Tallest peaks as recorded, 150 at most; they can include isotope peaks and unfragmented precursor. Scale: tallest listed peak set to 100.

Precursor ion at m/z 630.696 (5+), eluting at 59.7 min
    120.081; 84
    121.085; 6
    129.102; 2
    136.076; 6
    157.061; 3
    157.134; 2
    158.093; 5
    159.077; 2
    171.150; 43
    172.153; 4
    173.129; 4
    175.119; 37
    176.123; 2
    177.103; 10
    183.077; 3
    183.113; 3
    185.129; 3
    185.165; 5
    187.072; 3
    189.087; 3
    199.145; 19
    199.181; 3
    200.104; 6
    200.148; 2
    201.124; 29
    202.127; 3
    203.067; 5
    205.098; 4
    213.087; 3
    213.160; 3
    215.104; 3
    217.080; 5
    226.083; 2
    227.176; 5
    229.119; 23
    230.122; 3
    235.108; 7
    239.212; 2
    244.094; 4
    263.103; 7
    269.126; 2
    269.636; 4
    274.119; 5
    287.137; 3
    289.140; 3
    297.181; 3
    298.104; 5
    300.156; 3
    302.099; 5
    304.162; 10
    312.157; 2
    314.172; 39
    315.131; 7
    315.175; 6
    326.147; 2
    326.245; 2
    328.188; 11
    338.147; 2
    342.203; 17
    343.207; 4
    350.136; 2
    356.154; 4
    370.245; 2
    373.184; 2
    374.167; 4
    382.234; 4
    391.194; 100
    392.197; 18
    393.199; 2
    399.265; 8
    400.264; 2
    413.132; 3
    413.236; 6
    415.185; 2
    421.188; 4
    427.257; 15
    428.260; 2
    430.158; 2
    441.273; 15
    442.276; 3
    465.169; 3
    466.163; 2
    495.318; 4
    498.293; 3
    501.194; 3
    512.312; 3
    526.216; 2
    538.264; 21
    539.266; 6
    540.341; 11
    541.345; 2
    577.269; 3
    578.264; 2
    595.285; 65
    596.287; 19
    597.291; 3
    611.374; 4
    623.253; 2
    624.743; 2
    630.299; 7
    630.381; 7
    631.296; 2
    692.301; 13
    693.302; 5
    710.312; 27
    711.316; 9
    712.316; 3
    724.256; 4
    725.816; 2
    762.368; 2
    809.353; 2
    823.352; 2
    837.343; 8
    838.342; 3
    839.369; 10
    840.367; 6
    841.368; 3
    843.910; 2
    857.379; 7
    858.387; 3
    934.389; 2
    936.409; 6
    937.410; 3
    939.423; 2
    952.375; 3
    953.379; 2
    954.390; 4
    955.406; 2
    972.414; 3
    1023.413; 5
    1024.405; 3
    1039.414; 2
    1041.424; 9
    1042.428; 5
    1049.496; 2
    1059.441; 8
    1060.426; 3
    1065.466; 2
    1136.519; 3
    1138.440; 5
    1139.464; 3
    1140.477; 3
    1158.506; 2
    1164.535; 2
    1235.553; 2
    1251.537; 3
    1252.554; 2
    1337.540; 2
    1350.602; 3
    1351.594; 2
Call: (+42.01)-GPVYSSKAARSGLRMC(+57.02)DLVSDFDGFSER
Assignment confidence: 90%
PTMs: acetylation on the N-terminus and carbamidomethylation on C16 | Elemental formula: C134H209N39O45S2 | Intensity explained: 59% | Backbone bonds with an ion: 10 of 27 | Stretches of unproven order: G1-L18
Fragment annotation: 120.081: imm. F, 121.085: imm. F 13C, 136.076: imm. Y, 158.093: y1-NH3, 175.119: y1, 176.123: y1 13C, 177.103: int GF-CO, 185.165: int LV-CO, 189.087: int SE-CO, 201.124: int DL-CO, 202.127: int DL-CO 13C, 203.067: int SD, 205.098: int GF, 213.160: int LV, 217.080: int SE, 229.119: int DL, 230.122: int DL 13C, 235.108: int FS, 263.103: int DF, 269.636: y4^2, 287.137: y2-NH3, 289.140: y5-H2O^2, 304.162: y2, 328.188: int DLV, 350.136: int SDF, 373.184: y3-H2O, 374.167: y3-NH3, 391.194: y3, 392.197: y3 13C, 393.199: y3 13C2, 538.264: y4, 539.266: y4 13C, 577.269: y5-H2O, 578.264: y5-NH3, 595.285: y5, 596.287: y5 13C, 597.291: y5 13C2, 692.301: y6-H2O, 693.302: y6-H2O 13C, 710.312: y6, 711.316: y6 13C, 712.316: y6 13C2, 839.369: y7-H2O, 840.367: y7-H2O 13C, 841.368: y7-H2O 13C2, 857.379: y7, 858.387: y7 13C, 954.390: y8-H2O, 972.414: y8, 1041.424: y9-H2O, 1042.428: y9-H2O 13C, 1059.441: y9, 1158.506: y10

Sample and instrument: Material from Homo sapiens was analysed. Which fragmentation method? HCD.